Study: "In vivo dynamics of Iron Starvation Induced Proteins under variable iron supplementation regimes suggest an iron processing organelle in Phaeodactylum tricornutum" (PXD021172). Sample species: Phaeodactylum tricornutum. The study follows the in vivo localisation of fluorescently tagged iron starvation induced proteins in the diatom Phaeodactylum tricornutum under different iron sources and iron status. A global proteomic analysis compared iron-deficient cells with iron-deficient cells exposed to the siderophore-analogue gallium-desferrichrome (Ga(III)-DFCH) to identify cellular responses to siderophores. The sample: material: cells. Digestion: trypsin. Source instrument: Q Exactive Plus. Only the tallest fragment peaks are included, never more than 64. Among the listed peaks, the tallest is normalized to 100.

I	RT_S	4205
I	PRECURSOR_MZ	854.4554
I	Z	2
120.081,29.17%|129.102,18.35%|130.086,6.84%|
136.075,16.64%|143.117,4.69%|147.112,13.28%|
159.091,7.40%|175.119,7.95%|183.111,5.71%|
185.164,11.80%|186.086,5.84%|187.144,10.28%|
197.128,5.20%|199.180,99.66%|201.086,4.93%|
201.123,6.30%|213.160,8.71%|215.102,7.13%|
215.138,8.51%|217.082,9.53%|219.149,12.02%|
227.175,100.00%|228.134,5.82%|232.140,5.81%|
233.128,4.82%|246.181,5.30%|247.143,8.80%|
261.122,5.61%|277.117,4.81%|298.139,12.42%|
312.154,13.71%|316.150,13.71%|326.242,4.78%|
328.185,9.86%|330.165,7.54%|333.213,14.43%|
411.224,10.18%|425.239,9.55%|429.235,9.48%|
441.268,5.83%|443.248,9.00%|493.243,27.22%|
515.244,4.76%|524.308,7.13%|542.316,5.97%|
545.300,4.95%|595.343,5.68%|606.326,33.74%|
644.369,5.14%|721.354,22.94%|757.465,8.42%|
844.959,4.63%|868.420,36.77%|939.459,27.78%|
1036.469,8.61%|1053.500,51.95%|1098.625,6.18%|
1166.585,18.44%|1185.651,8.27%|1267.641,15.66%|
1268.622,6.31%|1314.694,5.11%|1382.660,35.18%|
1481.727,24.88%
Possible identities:
* ILVDTLNAFDLC(+57.02)SVK	0.99
Modified residues: carbamidomethylation on C12
Elemental formula: C76H126N18O24S
Theoretical neutral mass: 1706.8913 Da
Precursor error: +2.9 ppm
Matched intensity: 80%
Backbone bonds with an ion: 13 of 14
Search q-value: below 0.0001
Protein: Biotin carboxylase (ACC2, B7GEB5)
Precursor neutral mass: 1706.896 Da
Order taken from the database: none
Matched peaks: 120.081 -> imm(F), 129.102 -> y1-18, 130.086 -> y1-17, 147.112 -> y1, 185.164 -> int. LV-28, 186.086 -> int. NA, 187.144 -> int. TL-28, 197.128 -> int. TL-18, 199.180 -> a2, 213.160 -> int. LV, 215.102 -> int. VD, 215.138 -> int. TL, 217.082 -> int. DT, 227.175 -> b2, 228.134 -> int. LN, 246.181 -> y2, 298.139 -> int. VDT-18, 312.154 -> int. DTL-18, 316.150 -> int. VDT, 326.242 -> b3, 328.185 -> int. LVD, 330.165 -> int. DTL, 333.213 -> y3, 429.235 -> int. LVDT, 441.268 -> b4, 493.243 -> y4, 524.308 -> b5-18, 542.316 -> b5, 606.326 -> y5, 721.354 -> y6, 868.420 -> y7, 939.459 -> y8, 1036.469 -> y9-17, 1053.500 -> y9, 1166.585 -> y10, 1267.641 -> y11, 1382.660 -> y12, 1481.727 -> y13